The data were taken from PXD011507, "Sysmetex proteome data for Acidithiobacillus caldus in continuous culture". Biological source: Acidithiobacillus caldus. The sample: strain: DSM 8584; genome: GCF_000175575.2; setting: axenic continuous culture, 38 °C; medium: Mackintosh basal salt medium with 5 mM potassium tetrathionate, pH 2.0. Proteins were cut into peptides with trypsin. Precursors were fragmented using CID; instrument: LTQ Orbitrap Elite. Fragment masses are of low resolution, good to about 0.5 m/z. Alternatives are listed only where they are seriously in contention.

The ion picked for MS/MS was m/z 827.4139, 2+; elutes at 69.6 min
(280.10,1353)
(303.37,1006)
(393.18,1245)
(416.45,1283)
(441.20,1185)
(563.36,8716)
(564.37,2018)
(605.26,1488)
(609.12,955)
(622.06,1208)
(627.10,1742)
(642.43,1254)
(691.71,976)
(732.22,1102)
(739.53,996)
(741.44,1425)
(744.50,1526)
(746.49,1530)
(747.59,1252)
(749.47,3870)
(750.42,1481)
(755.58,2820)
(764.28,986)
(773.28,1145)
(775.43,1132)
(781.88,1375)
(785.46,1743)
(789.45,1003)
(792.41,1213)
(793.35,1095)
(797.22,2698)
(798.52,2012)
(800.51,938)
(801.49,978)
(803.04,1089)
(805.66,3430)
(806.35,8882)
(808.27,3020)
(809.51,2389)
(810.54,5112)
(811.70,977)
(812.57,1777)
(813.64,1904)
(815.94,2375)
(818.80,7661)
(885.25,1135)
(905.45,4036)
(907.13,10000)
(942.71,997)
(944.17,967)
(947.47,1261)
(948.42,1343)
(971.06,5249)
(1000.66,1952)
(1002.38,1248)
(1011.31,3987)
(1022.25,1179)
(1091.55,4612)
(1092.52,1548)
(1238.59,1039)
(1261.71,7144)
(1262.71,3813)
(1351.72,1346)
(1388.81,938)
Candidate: [Carbamyl]-TQFSGNNLWFIQR (confidence 90%)
Mods: carbamylation on the N-terminus
Elemental formula: C75H108N22O21
Theoretical neutral mass: 1652.8059 Da
Matched intensity: 28%
Cleavages seen: 6 of 12
Ions assigned: 303.37 = y2; 416.45 = y3; 563.36 = y4; 749.47 = y5; 755.58 = y12++; 792.41 = b7; 905.45 = b8; 1091.55 = b9; 1238.59 = b10; 1351.72 = b11; 775.43 = b7-NH3; 818.80 = parent-H2O++; 750.42 = y5 13C; 1092.52 = b9 13C